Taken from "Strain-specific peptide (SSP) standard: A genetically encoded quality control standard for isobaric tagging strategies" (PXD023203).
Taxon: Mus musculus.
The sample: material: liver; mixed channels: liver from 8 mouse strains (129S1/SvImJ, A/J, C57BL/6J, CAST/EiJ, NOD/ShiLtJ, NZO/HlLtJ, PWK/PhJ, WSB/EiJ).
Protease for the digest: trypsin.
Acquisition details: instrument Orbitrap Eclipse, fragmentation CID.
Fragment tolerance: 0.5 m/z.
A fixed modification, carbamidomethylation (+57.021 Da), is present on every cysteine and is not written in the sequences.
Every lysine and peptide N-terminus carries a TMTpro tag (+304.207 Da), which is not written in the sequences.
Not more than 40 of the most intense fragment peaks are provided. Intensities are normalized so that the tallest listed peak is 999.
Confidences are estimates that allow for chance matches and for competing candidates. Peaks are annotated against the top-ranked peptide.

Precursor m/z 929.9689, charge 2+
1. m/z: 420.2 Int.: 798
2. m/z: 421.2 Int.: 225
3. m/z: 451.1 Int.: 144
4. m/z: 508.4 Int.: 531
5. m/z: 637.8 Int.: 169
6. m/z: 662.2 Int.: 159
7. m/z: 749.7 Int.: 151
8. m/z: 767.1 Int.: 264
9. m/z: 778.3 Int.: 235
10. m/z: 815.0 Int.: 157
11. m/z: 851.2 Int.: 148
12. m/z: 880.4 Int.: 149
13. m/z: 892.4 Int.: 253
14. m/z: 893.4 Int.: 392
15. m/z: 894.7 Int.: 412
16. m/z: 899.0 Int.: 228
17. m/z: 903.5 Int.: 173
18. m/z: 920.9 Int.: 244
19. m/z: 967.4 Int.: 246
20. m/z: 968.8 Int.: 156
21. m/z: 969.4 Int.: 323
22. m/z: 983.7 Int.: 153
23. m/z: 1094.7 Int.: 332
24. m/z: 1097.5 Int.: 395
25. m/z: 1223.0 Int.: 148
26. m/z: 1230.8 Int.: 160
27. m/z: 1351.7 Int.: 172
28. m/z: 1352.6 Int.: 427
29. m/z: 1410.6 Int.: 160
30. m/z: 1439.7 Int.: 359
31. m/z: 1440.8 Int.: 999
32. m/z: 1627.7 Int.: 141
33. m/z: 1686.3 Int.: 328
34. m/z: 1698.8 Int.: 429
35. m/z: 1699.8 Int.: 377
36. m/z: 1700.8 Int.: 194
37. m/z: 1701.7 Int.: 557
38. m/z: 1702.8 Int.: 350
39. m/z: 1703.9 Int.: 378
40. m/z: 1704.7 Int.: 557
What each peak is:
  451.1 y1
  508.4 y2
  880.4 y5
  967.4 y6
  1439.7 y11
  420.2 b1
  662.2 b4
  892.4 b6
  1351.7 b10
  920.9 precursor-H2O++
  421.2 b1 isotope
Assignment: DGGQTESNEEGK
Certainty: firm
Theoretical neutral mass: 1857.9201 Da
Precursor error: +1.7 ppm
Explained intensity: 27%
Bonds covered: 6 of 11
Residues the ladder does not order: G2-Q4, T5-E6, N8-E10